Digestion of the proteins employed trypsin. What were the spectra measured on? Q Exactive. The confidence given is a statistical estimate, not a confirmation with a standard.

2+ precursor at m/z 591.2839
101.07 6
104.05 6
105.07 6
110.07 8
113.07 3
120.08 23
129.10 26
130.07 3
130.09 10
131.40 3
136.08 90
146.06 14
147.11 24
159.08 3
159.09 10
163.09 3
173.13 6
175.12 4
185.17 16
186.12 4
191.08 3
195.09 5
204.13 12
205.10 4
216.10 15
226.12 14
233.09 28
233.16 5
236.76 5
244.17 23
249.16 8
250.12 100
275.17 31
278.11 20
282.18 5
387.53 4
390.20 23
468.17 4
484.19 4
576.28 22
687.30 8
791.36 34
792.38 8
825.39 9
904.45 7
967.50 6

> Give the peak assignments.
147.11 (y1+) | 204.13 (y2+) | 275.17 (y3+) | 390.20 (y4+) | 576.28 (y5+) | 791.36 (y7+) | 904.45 (y8+) | 278.11 (b2+) | 792.38 (b6+) | 129.10 (y1-H2O+) | 130.09 (y1-NH3+) | 186.12 (y2-H2O+) | 687.30 (y6-NH3+) | 250.12 (a2+) | 216.10 (int(SQ)) | 101.07 (imm(Q)) | 136.08 (imm(Y)) | 159.09 (imm(W))

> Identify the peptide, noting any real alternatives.
NYLSQWDAGK 0.99

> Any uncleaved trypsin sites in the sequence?
Missed sites: 0.

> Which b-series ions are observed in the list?
b2 and b6.